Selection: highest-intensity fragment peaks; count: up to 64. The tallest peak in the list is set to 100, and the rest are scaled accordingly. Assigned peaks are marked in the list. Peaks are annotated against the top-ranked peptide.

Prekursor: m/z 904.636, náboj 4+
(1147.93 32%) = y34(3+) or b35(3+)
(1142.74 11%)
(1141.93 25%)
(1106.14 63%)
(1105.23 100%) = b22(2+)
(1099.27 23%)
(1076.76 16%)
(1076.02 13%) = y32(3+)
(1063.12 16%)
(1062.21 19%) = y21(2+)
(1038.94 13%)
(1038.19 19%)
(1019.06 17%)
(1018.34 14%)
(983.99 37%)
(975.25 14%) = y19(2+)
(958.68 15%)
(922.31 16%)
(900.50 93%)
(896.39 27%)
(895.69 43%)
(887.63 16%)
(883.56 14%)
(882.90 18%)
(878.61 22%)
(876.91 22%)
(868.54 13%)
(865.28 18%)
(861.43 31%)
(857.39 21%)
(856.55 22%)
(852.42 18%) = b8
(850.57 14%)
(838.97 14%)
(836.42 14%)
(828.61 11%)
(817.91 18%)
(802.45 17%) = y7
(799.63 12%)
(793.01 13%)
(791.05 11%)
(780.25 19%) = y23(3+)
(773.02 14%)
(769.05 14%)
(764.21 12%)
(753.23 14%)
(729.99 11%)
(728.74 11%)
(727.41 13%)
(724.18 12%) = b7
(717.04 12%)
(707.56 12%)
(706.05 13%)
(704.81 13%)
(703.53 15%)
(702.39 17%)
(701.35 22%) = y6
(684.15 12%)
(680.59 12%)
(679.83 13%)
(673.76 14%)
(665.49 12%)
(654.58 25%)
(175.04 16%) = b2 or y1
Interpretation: SSQSNYGQHGSGSSQSSGYGQHGSSSGQTTGFGQHR with an M+1 precursor
Confidence in the match: 65%
Other possibilities: SSQSNYGQHGSGSSQSSGYGQHGSSSGQ[Deamidated]TTGFGQHR (5%)
The extra dalton could be deamidation or an isotope peak.

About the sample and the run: Taxon: Homo sapiens. The sample: material: neuron-derived exosomes from blood plasma; clinical group: Parkinson disease; extract: L1CAM immunocapture, S-trap tryptic digest. The proteins were cleaved with trypsin. The spectra come from Orbitrap Fusion, and fragmentation was by HCD. MS2 resolution: low (0.5 m/z tolerance).